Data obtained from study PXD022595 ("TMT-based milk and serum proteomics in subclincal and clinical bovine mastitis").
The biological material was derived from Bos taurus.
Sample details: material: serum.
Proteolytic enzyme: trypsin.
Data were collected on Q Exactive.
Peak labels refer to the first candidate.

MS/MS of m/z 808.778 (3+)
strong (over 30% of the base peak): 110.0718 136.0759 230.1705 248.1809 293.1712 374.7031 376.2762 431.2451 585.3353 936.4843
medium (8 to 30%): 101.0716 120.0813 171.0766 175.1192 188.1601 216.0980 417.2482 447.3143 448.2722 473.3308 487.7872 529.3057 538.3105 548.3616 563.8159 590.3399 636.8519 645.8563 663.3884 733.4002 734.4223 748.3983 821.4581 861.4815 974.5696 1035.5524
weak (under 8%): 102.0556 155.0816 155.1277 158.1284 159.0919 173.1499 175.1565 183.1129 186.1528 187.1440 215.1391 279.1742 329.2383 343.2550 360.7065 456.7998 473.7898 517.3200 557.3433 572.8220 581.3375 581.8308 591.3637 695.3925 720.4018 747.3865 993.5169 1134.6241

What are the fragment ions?
  376.2762 y_1
  447.3143 y_2
  548.3616 y_3
  663.3884 y_4
  734.4223 y_5
  821.4581 y_6
  936.4843 y_7
  1035.5524 y_8
  1134.6241 y_9
  448.2722 b_2
  585.3353 b_3
  293.1712 b_3^2
  748.3983 b_4
  374.7031 b_4^2
  861.4815 b_5
  431.2451 b_5^2
  974.5696 b_6
  487.7872 b_6^2
  538.3105 b_7^2
  581.8308 b_8^2
  645.8563 b_9^2
  695.3925 b_10^2
  529.3057 b_7-18^2
  572.8220 b_8-18^2
  636.8519 b_9-18^2
  557.3433 a_3
  720.4018 a_4
  187.1440 IT-28 internal
  215.1391 IT internal
  216.0980 SQ internal
  101.0716 Imm-Q
  110.0718 Imm-H
  120.0813 Imm-F
  136.0759 Imm-Y
  230.1705 cleaved tag

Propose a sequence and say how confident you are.
(tmt)-FAHYIITSQVVN(deam)SADTAK(tmt), probability 99%

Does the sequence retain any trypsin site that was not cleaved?
Count: 0.

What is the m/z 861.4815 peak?
Ion b_5 is the peak at m/z 861.4815: the first 5 residues (FAHYI), charge 1+.

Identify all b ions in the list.
b2, b3, b4, b5, b6, b7, b8, b9 and b10.

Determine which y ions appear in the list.
y1, y2, y3, y4, y5, y6, y7, y8 and y9.